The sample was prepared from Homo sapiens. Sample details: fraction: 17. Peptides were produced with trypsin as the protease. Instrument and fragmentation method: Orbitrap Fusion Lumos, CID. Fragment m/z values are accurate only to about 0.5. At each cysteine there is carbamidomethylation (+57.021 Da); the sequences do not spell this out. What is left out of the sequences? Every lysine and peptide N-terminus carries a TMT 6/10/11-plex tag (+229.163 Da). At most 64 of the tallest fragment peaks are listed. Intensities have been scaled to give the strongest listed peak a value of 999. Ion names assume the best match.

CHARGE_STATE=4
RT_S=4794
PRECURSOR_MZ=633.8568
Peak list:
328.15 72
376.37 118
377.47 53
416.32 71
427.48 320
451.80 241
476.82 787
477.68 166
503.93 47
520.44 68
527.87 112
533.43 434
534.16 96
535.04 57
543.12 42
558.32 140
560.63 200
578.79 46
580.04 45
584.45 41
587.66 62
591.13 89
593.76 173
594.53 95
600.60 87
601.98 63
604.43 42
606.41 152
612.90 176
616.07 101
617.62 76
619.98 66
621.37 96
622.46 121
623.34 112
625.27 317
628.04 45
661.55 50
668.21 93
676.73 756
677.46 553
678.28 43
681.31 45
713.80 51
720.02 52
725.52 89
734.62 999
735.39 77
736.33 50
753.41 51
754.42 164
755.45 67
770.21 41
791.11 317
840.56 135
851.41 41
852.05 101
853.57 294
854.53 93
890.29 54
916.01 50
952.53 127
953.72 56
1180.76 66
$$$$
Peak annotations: 734.62 (y11(2+)), 476.82 (b7(2+)), 676.73 (y10(2+)), 533.43 (b8(2+)), 427.48 (b6(2+)), 791.11 (y12(2+)), 853.57 (b6), 451.80 (y10(3+)), 593.76 (y14(3+)), 754.42 (b5), 558.32 (b3), 840.56 (y13(2+)), 952.53 (b7), 376.37 (y1), 527.87 (y12(3+)), 854.53 (b6 iso1), 591.13 (b9(2+)), 725.52 (y11-H2O(2+)), 416.32 (y5(2+)), 755.45 (b5 iso1), 1180.76 (b9), 953.72 (b7 iso1), 890.29 (y14(2+)), 916.01 (b15(2+)), 851.41 (b14(2+))
Likeliest peptide: QAEPVVVLDPVSTHEPQTK
Est. probability: 99%
Other contenders: -
Molecular formula: C107[13C]8H188N26[15N]2O35; Precursor mass error: -0.8 ppm; Intensity explained: 61%; Bonds covered: 9 of 18; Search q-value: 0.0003; Protein match: Shootin-1 (SHTN1, A0MZ66); Position in protein: 575-593; Organism: Homo sapiens; Measured neutral mass: 2531.398 Da; Order taken from the database: Q1-E3, P4-V5, P10-H14, P16-T18